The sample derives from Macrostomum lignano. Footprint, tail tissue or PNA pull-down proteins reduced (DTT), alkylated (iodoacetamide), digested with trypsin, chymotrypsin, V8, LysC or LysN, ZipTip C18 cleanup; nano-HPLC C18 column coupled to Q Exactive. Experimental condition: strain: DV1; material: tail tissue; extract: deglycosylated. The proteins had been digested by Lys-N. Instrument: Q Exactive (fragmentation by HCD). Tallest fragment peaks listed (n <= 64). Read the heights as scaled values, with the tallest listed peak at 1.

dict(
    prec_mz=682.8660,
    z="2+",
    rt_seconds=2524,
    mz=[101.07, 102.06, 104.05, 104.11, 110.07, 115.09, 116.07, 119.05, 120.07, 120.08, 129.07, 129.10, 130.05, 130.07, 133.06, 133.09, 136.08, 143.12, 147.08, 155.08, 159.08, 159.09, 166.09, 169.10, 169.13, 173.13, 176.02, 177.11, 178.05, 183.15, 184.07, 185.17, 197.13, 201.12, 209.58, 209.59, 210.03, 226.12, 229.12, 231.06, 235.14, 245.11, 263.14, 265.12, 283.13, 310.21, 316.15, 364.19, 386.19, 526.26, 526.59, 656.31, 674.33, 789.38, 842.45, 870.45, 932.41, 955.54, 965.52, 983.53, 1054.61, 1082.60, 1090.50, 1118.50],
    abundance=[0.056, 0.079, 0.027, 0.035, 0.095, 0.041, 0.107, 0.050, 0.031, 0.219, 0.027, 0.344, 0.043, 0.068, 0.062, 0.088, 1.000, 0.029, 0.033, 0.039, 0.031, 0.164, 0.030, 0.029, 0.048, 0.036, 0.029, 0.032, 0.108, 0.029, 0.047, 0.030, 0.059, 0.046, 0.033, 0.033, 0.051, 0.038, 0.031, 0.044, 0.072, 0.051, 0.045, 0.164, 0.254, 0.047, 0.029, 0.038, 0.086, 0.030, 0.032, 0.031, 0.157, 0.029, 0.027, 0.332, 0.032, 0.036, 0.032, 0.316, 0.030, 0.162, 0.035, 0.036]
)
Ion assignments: 136.08 -> Y immonium, 870.45 -> b9, 983.53 -> b10, 283.13 -> y2, 159.09 -> W immonium, 265.12 -> y2-H2O, 1082.60 -> b11, 674.33 -> b7, 386.19 -> b8(2+), 102.06 -> y1-H2O, 235.14 -> VY-CO internal, 197.13 -> PV internal, 169.13 -> PV-CO internal, 310.21 -> PVL internal, 263.14 -> VY internal, 364.19 -> y3-H2O, 955.54 -> a10, 965.52 -> b10-H2O, 120.07 -> y1, 159.08 -> SA internal, 656.31 -> b7-H2O, 1054.61 -> a11, 169.10 -> b2-NH3, 842.45 -> a9
Sequence: KGWSGSAPVLVYT - 99%
Modifications: none
Monoisotopic mass: 1363.7136 Da
Explained intensity: 59%
Bonds covered: 6 of 12
Observed mass: 1363.717 Da